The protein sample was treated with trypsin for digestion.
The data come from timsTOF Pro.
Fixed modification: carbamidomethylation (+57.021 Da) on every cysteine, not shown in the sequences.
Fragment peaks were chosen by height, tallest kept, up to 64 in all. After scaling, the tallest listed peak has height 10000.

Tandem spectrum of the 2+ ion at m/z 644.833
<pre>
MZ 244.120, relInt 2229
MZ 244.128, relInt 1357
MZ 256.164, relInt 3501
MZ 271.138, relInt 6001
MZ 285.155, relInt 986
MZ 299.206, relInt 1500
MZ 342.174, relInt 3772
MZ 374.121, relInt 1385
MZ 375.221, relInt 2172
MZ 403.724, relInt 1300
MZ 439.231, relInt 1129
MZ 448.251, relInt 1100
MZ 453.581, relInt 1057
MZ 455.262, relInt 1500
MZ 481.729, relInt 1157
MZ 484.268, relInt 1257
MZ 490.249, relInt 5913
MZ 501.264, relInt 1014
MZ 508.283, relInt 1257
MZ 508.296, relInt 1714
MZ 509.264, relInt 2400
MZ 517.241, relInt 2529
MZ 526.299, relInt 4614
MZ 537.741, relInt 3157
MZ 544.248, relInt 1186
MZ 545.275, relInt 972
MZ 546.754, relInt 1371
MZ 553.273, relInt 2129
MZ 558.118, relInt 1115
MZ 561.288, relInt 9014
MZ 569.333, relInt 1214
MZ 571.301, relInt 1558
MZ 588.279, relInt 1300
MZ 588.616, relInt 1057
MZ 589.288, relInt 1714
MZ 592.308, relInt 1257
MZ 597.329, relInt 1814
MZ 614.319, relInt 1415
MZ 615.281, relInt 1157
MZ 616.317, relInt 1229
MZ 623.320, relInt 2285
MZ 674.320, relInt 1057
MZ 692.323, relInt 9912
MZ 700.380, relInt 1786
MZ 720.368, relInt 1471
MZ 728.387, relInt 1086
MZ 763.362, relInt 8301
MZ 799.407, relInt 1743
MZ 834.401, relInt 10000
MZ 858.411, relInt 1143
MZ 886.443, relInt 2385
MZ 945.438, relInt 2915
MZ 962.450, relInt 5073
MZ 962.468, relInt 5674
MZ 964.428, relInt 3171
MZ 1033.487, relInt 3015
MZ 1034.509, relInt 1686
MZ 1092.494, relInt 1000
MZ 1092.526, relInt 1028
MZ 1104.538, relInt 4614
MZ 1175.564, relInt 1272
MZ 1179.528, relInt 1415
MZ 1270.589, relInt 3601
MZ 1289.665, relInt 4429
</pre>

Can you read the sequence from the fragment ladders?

The precursor is at m/z 644.833, its charge is 2+, and its neutral mass is 1287.651 Da.

y series from the C-terminal end, starting value H2O + H+ (19.018):
y 375.221: +356.203 = a stretch of undetermined residues
y 490.249: +115.028 = maybe D
y 561.288: +71.039 = A
y 692.323: +131.035 = M
y 763.362: +71.039 = A
y 834.401: +71.039 = A
y 962.468: +128.067 = Q
y 1033.487: +71.019 = A
y 1104.538: +71.051 = A
y 1175.564: +71.026 = A
From the last y ion to the whole peptide (MH+): 113.09 = L/I

b ions read from the N-terminal end; the starting point is a proton (1.007):
b 256.164: +255.157 = a gap, perhaps R + V
b 455.262: +199.098 = a gap, perhaps A + Q
b 526.299: +71.037 = A
b 597.329: +71.030 = A
b 728.387: +131.058 = M
b 799.407: +71.020 = A

These singly charged ions give only part of the sequence: LAAAQAAMA<gap 115.028><gap 356.203>. I and L are not distinguished.

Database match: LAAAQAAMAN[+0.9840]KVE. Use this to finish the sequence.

Gap 115.028 -> N[+0.9840] (115.027)
Gap 356.203 -> KVE (356.206)
Peptide mass: 1287.649 Da (calculated).

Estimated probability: 0.99
Fragment annotation:
* 244.128 = internal N[+0.9840]K
* 256.164 = b3+
* 271.138 = internal AAQ
* 342.174 = internal AAAQ
* 375.221 = y3+
* 455.262 = b5+
* 481.729 = y9++
* 490.249 = y4+
* 508.283 = b6-H2O+
* 509.264 = b6-NH3+
* 517.241 = y10++
* 526.299 = b6+
* 544.248 = y11-NH3++
* 561.288 = y5+
* 569.333 = a7+
* 571.301 = b12++
* 588.279 = y12++
* 597.329 = b7+
* 674.320 = y6-H2O+
* 692.323 = y6+
* 700.380 = a8+
* 728.387 = b8+
* 763.362 = y7+
* 799.407 = b9+
* 834.401 = y8+
* 945.438 = y9-NH3+
* 962.468 = y9+
* 1033.487 = y10+
* 1104.538 = y11+
* 1175.564 = y12+